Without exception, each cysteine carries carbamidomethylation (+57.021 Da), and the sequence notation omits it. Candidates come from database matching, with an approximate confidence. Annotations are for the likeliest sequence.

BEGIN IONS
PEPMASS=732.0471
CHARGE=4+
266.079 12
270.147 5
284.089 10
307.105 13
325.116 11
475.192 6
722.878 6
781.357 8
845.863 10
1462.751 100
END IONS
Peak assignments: 845.86: y15++ | 781.36: y14++
Peptide: SEQEGAESCEQEENDENGDGGQRKDK - 0.60

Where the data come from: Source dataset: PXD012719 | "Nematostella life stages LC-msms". The sample material stems from Nematostella vectensis. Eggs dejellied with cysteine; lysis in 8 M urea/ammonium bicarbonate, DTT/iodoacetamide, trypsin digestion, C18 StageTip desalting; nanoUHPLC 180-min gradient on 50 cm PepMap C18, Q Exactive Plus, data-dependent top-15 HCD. Digestion: trypsin. Fragment peaks have been charge-reduced to 1+ wherever their charge could be determined.